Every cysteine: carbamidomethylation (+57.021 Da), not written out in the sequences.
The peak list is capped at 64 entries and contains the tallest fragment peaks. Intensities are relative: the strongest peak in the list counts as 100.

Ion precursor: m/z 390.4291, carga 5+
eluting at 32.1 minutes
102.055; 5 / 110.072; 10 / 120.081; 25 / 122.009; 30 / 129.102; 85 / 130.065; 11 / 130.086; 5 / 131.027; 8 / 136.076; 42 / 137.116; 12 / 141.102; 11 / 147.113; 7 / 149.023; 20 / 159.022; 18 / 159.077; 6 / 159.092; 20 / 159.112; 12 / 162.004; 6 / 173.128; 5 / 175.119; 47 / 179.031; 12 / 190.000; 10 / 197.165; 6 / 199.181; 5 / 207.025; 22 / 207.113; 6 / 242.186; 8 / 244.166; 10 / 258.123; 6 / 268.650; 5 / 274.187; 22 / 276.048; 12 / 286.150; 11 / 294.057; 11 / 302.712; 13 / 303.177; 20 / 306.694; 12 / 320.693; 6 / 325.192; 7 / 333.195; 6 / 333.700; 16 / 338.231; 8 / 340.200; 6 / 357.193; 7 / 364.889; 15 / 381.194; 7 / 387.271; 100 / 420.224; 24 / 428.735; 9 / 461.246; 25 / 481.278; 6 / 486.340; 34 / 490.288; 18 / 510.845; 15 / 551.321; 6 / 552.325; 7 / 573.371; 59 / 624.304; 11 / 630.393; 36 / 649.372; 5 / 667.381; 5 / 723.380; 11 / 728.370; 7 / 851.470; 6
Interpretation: KLKAWNDIKKVYASQR, probability 0.99
Mods: none; Elemental formula: C89H146N26O23; Calculated monoisotopic mass: 1947.1054 Da; Precursor mass error: +1.9 ppm; Share of listed intensity explained: 26%; Bond coverage: 9 of 15; Precursor neutral mass: 1947.109 Da; Residues the ladder does not order: K1-L2, K3-D7, A13-S14
Fragment ions:
| m/z | ion |
|---|---|
| 136.076 | Y immonium |
| 159.092 | W immonium |
| 175.119 | y1+ |
| 242.186 | b2+ |
| 286.150 | y2-NH3+ |
| 303.177 | y2+ |
| 364.889 | y9+++ |
| 420.224 | b7-NH3++ |
| 428.735 | b7++ |
| 461.246 | y4+ |
| 481.278 | y8-H2O++ |
| 490.288 | y8++ |
| 624.304 | y5+ |
| 723.380 | y6+ |
| 851.470 | y7+ |

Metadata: The sample originates from Homo sapiens. Sample details: material: cell lysate; method: SILAC, Q Exactive; silac pair: MCF-10A vs MCF-7. The protease here was trypsin. Fragmentation was done with HCD.